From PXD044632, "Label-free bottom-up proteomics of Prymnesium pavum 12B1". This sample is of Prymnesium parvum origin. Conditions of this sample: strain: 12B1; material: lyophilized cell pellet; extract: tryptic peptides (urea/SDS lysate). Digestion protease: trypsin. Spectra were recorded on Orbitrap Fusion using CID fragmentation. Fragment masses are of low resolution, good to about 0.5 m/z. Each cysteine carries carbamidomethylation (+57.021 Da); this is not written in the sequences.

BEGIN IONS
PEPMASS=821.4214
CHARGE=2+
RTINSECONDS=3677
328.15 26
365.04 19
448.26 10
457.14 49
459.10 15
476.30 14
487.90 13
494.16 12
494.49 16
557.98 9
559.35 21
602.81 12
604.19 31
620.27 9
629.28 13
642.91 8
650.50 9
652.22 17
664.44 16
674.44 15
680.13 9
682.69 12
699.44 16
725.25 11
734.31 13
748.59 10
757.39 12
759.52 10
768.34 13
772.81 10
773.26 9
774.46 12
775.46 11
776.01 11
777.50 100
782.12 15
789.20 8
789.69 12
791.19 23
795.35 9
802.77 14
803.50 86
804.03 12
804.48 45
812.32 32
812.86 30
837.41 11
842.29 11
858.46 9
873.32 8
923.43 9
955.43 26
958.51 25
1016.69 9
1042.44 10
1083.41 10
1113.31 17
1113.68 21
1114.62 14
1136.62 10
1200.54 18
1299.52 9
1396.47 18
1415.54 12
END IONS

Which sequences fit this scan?
SSLLQASSHGDALEVK
How sure: 99%
Other candidates: none found

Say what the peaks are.
559.35 [y5]; 674.44 [y6]; 955.43 [y9]; 1042.44 [y10]; 1113.68 [y11]; 774.46 [b8]; 1083.41 [b11]; 1396.47 [b14]; 757.39 [b8-NH3]; 1136.62 [b12-H2O]; 812.32 [precursor-H2O²⁺]; 1114.62 [y11 iso1]

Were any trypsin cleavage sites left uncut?
Missed cleavages: none.

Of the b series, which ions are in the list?
b8, b11 and b14.

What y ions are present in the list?
y5, y6, y9, y10 and y11.